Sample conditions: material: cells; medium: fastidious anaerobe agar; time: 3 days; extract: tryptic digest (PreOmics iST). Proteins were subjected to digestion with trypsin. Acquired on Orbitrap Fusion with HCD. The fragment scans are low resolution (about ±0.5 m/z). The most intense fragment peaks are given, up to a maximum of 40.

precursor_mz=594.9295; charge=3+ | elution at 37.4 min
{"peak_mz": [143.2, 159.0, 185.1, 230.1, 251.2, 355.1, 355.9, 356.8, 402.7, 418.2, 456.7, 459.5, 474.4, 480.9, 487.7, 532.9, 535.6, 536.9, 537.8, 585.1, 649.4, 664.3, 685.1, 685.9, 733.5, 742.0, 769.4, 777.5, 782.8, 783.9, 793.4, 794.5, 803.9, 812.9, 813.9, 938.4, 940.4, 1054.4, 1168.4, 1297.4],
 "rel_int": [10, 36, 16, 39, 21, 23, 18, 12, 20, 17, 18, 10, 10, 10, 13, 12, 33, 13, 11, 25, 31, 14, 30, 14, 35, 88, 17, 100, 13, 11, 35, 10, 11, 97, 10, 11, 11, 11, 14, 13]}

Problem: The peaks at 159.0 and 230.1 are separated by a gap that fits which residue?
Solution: Spacing 71.1 -> alanine (A), residue mass 71.0.

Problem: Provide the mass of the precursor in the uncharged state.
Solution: Applying (m/z − 1.00728) × 3 yields 1781.767 Da.

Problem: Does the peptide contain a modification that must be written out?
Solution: No modification to report.

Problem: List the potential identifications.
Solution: SAAANAENNFEMDRDK
Est. probability: 0.99
Runners-up: none

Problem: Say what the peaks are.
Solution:
418.2 → y3 +RDK
664.3 → y5 +MD
793.4 → y6 +E
940.4 → y7 +F
1054.4 → y8 +N
1168.4 → y9 +N
585.1 → y9^2
1297.4 → y10 +E
649.4 → y10^2
685.1 → y11^2 +A
742.0 → y12^2 +N
777.5 → y13^2 +A
812.9 → y14^2 +A
159.0 → b2 +SA
230.1 → b3 +A
803.9 → y14-18^2
794.5 → y6 13C

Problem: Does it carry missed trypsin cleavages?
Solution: 1 altogether: after R14.

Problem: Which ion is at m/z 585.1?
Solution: At m/z 585.1: y9^2, corresponding to the last 9 residues (NNFEMDRDK), charge 2+.